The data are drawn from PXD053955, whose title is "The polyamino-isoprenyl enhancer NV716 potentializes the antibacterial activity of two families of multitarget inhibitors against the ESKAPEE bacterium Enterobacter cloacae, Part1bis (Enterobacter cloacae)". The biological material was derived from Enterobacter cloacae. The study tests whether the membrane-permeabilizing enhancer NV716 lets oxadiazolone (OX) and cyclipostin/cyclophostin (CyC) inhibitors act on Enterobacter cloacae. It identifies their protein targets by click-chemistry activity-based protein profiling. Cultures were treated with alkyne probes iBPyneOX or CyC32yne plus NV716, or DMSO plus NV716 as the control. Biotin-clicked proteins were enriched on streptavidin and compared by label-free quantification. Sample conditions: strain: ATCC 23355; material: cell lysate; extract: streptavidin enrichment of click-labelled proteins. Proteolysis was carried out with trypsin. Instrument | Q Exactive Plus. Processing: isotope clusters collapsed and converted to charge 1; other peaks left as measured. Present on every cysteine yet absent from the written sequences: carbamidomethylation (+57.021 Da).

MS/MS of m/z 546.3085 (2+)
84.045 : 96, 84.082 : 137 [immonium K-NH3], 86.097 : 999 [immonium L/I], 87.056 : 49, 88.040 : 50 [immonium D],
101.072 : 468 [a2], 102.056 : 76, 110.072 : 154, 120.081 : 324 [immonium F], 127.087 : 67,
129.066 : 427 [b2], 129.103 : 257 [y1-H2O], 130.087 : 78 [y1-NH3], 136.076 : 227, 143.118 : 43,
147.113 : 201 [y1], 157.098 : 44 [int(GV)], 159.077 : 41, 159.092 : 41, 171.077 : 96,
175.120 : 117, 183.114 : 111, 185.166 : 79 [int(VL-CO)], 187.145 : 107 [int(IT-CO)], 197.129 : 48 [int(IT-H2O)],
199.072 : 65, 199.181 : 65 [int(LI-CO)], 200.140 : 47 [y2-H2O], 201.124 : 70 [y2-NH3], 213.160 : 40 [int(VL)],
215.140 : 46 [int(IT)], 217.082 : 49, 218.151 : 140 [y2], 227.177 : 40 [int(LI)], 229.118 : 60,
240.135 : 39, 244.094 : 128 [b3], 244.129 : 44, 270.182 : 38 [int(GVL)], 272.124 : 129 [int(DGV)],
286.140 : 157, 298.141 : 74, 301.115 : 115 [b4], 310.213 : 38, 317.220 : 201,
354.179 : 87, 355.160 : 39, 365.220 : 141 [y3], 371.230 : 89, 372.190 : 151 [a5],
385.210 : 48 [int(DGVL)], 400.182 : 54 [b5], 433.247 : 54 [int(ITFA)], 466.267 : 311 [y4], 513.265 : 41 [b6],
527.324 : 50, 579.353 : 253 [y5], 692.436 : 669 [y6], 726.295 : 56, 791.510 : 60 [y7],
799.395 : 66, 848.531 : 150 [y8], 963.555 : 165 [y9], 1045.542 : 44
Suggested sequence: GADGVLITFAK - 99%
Modifications: none; Share of listed intensity explained: 73%; Backbone bonds with an ion: 9 of 10; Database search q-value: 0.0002; Observed mass: 1090.602 Da; Residues whose order the peaks leave open: G1-A2